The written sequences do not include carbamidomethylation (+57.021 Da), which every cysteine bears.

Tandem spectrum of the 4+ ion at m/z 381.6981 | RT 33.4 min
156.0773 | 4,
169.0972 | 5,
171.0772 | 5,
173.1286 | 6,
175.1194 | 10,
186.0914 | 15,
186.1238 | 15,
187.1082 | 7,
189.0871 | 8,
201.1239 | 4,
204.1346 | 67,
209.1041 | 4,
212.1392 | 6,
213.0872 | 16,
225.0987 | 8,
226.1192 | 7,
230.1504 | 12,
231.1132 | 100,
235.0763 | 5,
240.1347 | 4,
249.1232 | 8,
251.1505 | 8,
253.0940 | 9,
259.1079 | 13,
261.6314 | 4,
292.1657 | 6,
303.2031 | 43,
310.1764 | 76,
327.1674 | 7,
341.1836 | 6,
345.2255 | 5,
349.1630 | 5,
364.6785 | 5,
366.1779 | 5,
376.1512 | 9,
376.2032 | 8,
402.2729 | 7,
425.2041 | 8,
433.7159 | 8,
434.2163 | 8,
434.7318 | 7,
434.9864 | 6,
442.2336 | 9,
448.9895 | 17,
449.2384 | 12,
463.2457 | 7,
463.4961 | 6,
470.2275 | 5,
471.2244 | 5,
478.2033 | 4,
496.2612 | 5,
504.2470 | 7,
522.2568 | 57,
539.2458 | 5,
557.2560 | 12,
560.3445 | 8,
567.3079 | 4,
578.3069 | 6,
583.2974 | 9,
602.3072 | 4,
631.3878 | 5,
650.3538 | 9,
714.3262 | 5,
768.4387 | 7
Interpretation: M[+31.9898]AGVDHIHAGTVVGK
Match confidence: fair, 80%
Not ruled out: something unlisted [speculative, 20%]
Neutral mass: 1522.763 Da
Fragment matches: 186.1238 y2-18, 187.1082 y2-17, 204.1346 y2, 235.0763 b2, 303.2031 y3, 366.1779 internal DHI, 402.2729 y4, 560.3445 y6, 567.3079 y11^2, 631.3878 y7, 768.4387 y8

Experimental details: The protein sample was treated with trypsin for digestion. Data acquired on Q Exactive.